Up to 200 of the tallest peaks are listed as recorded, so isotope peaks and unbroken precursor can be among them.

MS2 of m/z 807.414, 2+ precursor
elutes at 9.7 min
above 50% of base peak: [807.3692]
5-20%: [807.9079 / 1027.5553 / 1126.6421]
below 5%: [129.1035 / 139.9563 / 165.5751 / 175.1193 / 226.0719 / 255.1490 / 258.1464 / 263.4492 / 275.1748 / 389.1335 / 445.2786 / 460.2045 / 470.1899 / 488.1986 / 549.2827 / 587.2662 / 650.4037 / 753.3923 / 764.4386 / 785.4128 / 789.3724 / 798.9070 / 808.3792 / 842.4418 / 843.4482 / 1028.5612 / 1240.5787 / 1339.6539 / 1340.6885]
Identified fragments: 129.10 y1-H2O, 258.15 y2-NH3, 275.17 y2, 389.13 b4, 445.28 y4, 460.20 a5, 470.19 b5-H2O, 488.20 b5, 587.27 b6, 785.41 y7, 798.91 parent-NH3 2+, 842.44 y8, 843.45 y8 isotope, 1027.56 y10, 1028.56 y10 isotope, 1126.64 y11, 1240.58 b13, 1339.65 b14
Top candidate: GSEDVVGKGPQDAVQK
Confidence in the match: confident
Modified residues: none
Elemental formula: C67H112N20O26
Theoretical neutral mass: 1612.8057 Da
Intensity explained: 26%
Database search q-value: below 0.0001
Taxon: Acididesulfobacillus acetoxydans
Neutral mass: 1612.813 Da
Order not shown by the fragments: G1-D4, G7-K8, P10-D12, Q15-K16

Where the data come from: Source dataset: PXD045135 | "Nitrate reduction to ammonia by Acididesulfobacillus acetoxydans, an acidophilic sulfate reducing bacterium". Source species: Acididesulfobacillus acetoxydans. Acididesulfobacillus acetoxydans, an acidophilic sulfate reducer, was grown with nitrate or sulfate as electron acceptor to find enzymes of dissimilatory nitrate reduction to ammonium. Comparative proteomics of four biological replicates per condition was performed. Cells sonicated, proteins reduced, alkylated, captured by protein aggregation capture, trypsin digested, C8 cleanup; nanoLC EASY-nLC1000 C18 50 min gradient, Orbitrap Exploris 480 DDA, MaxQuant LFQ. Sample details: strain: DSM 29876; material: cells; medium: anoxic basal medium with glycerol and yeast extract; time: mid-exponential phase; treatment: nitrate as electron acceptor (20 mM nitrate). Proteolysis was carried out with trypsin. Instrument = Orbitrap Exploris 480; fragmentation = HCD.